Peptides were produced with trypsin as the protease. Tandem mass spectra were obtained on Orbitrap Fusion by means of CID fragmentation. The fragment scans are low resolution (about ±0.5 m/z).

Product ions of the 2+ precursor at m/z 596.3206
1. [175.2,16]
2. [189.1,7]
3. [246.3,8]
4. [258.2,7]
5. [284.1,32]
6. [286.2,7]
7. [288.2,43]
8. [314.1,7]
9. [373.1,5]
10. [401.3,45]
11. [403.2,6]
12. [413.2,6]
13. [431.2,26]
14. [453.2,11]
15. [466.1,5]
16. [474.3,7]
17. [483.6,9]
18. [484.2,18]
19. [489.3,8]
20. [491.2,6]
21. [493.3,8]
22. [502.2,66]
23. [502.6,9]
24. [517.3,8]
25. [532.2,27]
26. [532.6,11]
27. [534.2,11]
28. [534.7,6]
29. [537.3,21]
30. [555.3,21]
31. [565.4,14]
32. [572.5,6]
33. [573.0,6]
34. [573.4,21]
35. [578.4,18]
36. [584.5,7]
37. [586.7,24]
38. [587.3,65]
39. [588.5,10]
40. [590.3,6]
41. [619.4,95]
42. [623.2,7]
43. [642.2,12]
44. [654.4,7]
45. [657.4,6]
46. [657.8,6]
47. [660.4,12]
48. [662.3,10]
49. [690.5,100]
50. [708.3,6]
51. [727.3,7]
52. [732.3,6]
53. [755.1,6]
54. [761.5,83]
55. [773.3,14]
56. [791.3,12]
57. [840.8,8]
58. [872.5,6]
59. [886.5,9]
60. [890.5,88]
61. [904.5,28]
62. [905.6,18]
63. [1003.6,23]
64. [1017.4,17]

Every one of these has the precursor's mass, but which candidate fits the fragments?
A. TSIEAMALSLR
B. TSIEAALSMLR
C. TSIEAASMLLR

C = TSIEAASMLLR. Matches (b and y ions) = 11 for A, 14 for B and 17 for C.

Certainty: 99%
Peak annotations:
690.5  y(6)
619.4  y(5)
890.5  y(8)
761.5  y(7)
502.2  b(5)
587.3  parent-18^2
401.3  y(3)
288.2  y(2)
284.1  b(3)-18
904.5  b(9)
532.2  y(4)
431.2  b(4)
1003.6  y(9)
573.4  b(6)
555.3  b(6)-18
905.6  b(9) M+1
1017.4  b(10)
175.2  y(1)
773.3  b(8)-18
791.3  b(8)
660.4  b(7)
886.5  b(9)-18
502.6  y(9)^2
493.3  y(9)-18^2
474.3  a(5)
189.1  b(2)
403.2  a(4)
413.2  b(4)-18
872.5  y(8)-18